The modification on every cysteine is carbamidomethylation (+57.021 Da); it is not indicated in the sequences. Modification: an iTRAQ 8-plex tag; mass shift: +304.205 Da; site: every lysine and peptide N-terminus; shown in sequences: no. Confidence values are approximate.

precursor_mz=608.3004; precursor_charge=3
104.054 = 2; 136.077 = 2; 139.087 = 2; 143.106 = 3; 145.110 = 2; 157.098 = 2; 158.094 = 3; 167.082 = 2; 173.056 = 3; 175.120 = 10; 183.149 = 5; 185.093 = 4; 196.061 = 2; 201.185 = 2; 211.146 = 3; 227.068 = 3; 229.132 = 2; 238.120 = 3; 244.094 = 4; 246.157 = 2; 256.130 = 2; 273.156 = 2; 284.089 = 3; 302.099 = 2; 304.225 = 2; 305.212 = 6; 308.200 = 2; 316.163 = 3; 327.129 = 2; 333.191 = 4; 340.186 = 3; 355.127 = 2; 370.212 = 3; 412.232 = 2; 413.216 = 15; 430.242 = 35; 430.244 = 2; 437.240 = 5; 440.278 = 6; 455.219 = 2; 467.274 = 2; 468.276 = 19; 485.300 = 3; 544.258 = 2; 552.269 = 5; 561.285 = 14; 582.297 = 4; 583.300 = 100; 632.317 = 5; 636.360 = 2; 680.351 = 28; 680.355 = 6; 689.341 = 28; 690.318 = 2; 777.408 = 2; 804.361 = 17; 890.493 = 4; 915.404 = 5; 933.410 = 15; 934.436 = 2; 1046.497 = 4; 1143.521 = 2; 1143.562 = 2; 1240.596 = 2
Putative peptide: YDPPLEDGAMPSAR
Estimated confidence: almost certain, 99%
Theoretical neutral mass: 1821.8874 Da; Intensity explained: 83%; Backbone bonds with an ion: 13 of 13; Neutral mass: 1821.879 Da; Residues the ladder does not order: none
Fragment ions:
104.054 = 2 <M immonium>; 136.077 = 2 <Y immonium>; 139.087 = 2 <unknown>; 143.106 = 3 <unknown>; 145.110 = 2 <unknown>; 157.098 = 2 <internal PS-CO>; 158.094 = 3 <y1-NH3>; 167.082 = 2 <internal PS-H2O>; 173.056 = 3 <internal DG>; 175.120 = 10 <y1>; 183.149 = 5 <internal PL-CO>; 185.093 = 4 <internal PS>; 196.061 = 2 <unknown>; 201.185 = 2 <unknown>; 211.146 = 3 <internal PL>; 227.068 = 3 <unknown>; 229.132 = 2 <y2-NH3>; 238.120 = 3 <internal PSA-H2O>; 244.094 = 4 <internal DGA>; 246.157 = 2 <y2>; 256.130 = 2 <internal PSA>; 273.156 = 2 <unknown>; 284.089 = 3 <internal EDG-H2O>; 302.099 = 2 <internal EDG>; 304.225 = 2 <unknown>; 305.212 = 6 <cleaved tag>; 308.200 = 2 <internal PPL>; 316.163 = 3 <y3-NH3>; 327.129 = 2 <unknown>; 333.191 = 4 <y3>; 340.186 = 3 <internal PLE>; 355.127 = 2 <unknown>; 370.212 = 3 <unknown>; 412.232 = 2 <y4-H2O>; 413.216 = 15 <y4-NH3>; 430.242 = 35 <y4>; 430.244 = 2 <unknown>; 437.240 = 5 <internal PPLE>; 440.278 = 6 <a1>; 455.219 = 2 <unknown>; 467.274 = 2 <unknown>; 468.276 = 19 <b1>; 485.300 = 3 <unknown>; 544.258 = 2 <y5-NH3>; 552.269 = 5 <internal PPLED>; 561.285 = 14 <y5>; 582.297 = 4 <unknown>; 583.300 = 100 <b2>; 632.317 = 5 <y6>; 636.360 = 2 <unknown>; 680.351 = 28 <unknown>; 680.355 = 6 <b3>; 689.341 = 28 <y7>; 690.318 = 2 <unknown>; 777.408 = 2 <b4>; 804.361 = 17 <y8>; 890.493 = 4 <b5>; 915.404 = 5 <y9-H2O>; 933.410 = 15 <y9>; 934.436 = 2 <unknown>; 1046.497 = 4 <y10>; 1143.521 = 2 <unknown>; 1143.562 = 2 <y11>; 1240.596 = 2 <y12>

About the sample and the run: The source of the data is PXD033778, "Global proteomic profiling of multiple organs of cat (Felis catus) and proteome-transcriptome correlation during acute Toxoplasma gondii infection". The sample analysed here came from Felis catus. Sample conditions: time: 7 days post-infection. The proteins were cleaved with trypsin. The instrument in this experiment was TripleTOF 5600.